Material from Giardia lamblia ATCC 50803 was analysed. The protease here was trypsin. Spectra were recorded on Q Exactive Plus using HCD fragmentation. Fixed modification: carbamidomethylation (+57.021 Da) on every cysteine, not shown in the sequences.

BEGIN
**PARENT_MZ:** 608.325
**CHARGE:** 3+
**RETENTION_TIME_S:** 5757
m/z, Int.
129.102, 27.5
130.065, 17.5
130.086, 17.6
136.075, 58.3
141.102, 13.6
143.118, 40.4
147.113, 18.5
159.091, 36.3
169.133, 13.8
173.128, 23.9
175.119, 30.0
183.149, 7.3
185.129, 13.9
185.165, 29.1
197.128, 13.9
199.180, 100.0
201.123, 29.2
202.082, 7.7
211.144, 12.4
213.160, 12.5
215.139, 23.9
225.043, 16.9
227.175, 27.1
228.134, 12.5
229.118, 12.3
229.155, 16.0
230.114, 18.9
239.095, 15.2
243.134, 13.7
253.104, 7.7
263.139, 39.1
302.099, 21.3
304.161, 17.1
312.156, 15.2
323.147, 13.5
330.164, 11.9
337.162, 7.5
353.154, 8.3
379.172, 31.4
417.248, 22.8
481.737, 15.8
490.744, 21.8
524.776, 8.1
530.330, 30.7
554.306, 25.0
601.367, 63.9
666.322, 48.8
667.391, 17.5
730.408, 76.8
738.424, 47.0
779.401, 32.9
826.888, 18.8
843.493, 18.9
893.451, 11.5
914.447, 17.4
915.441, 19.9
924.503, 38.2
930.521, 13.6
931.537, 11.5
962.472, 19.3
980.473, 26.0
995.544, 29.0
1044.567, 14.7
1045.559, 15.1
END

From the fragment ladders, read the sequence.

Neutral precursor mass: 1821.953 Da, from m/z 608.325 at charge 3+.

The y series is read from the C-terminus and starts from water plus a proton (19.018):
y1 175.119: +156.101 = R
y2 304.161: +129.042 = E
y3 417.248: +113.087 = L/I
y4 530.330: +113.082 = L/I
y5 601.367: +71.037 = A
y6 730.408: +129.041 = E
y7 843.493: +113.085 = L/I
y8 930.521: +87.028 = S
y9 1044.567: +114.046 = N
Whole peptide (MH+) minus the last y ion: 778.39 = a gap (residues unknown)

We read the b series from the N-terminus, starting from a proton (1.007):
b? 666.322: +665.315 = a gap (residues unknown)
b? 779.401: +113.079 = L/I
b? 893.451: +114.050 = N
b? 980.473: +87.022 = S

Sequence with mass gaps: [gap 665.315]LNSLEALLER. I and L are not distinguished.

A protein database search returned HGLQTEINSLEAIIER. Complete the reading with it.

HGLQTE accounts for the 665.315 gap (calc. 665.313).
The whole peptide comes to 1821.958 Da, against 1821.953 measured.

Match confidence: almost certain
Identified fragments: {"y1": 175.119, "y2": 304.161, "internal SLE-H2O": 312.156, "internal SLE": 330.164, "y3": 417.248, "b9-H2O++": 481.737, "b9++": 490.744, "y4": 530.330, "y5": 601.367, "b6": 666.322, "y6": 730.408, "b7": 779.401, "y7": 843.493, "b8": 893.451, "y8": 930.521, "b9-H2O": 962.472, "b9": 980.473, "y9": 1044.567}